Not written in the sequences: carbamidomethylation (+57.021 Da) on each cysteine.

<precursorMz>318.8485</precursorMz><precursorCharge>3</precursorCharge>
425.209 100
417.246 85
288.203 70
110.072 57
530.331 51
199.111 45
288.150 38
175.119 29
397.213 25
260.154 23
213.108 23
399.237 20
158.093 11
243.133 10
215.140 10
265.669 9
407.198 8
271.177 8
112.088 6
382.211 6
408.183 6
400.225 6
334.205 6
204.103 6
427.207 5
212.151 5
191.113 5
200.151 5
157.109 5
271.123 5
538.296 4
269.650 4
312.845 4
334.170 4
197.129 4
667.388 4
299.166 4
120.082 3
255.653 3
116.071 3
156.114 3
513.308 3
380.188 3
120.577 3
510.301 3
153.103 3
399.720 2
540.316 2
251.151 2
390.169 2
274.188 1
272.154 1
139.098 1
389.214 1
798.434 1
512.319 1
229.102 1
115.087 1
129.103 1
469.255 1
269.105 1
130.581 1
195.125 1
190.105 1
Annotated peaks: 425.209 (b3), 417.246 (y3), 288.203 (y2), 110.072 (H immonium), 530.331 (y4), 288.150 (b2), 175.119 (y1), 397.213 (a3), 260.154 (a2), 213.108 (b3^2), 399.237 (y3-18), 158.093 (y1-17), 243.133 (internal LE), 215.140 (internal LE-28), 265.669 (y4^2), 407.198 (b3-18), 271.177 (y2-17), 112.088 (R-17 immonium), 408.183 (b3-17), 204.103 (b3-18^2), 157.109 (y1-18), 271.123 (b2-17), 538.296 (b4), 269.650 (b4^2), 312.845 (p-18^3), 334.170 (b5^2), 667.388 (y5), 513.308 (y4-17), 510.301 (a4), 399.720 (y6^2), 251.151 (internal HL), 798.434 (y6), 512.319 (y4-18), 269.105 (internal MH)
Assignment: RMHLELR
How sure: very high
Elemental formula: C40H71N15O10S
Calculated monoisotopic mass: 953.5229 Da
Intensity explained: 83%
Species: Homo sapiens
Precursor neutral mass: 953.524 Da

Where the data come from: The sample originates from Homo sapiens. Peptides were produced with trypsin as the protease. The fragmentation method was HCD.